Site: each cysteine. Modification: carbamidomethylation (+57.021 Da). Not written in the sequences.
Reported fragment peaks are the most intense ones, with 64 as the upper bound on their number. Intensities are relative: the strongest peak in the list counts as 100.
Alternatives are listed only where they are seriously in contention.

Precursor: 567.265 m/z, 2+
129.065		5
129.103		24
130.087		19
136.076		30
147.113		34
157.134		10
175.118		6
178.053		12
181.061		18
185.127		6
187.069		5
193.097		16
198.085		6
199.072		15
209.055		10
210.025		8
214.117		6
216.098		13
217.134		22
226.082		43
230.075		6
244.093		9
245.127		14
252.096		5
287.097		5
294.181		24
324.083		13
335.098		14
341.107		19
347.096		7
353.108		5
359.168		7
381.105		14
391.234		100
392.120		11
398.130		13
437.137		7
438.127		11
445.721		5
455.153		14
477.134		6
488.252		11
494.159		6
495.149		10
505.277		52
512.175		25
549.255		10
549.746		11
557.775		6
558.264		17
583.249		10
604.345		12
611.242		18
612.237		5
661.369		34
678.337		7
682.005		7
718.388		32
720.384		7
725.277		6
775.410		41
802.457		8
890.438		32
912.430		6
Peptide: ENDGGGVNPFK 99%
Monoisotopic mass: 1132.5149 Da
Intensity explained: 65%
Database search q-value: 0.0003
From protein: Nuclear pore complex protein DDB_G0274915 (DDB_G0274915, Q555D2)
Protein positions: 630-640
Taxon: Dictyostelium discoideum
Measured neutral mass: 1132.515 Da
Assignments:
y_1: 147.113
y_2: 294.181
y_3: 391.234
y_4: 505.277
y_5: 604.345
y_6: 661.369
y_7: 718.388
y_8: 775.410
y_9: 890.438
y_9^2: 445.721
b_2: 244.093
y_1-H2O: 129.103
y_1-NH3: 130.087
y_4-NH3: 488.252
b_2-H2O: 226.082
b_3-H2O: 341.107
b_4-H2O: 398.130
b_5-H2O: 455.153
b_6-H2O: 512.175
b_7-H2O: 611.242
a_2: 216.098
prec-H2O^2: 558.264
int VN: 214.117
int PF-CO: 217.134
int ND: 230.075
int PF: 245.127
int NDG: 287.097

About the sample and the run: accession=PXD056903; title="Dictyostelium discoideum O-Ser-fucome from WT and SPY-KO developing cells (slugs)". organism=Dictyostelium discoideum. Digestion of the proteins employed trypsin. MS2 spectra: HCD, acquired on Q Exactive Plus.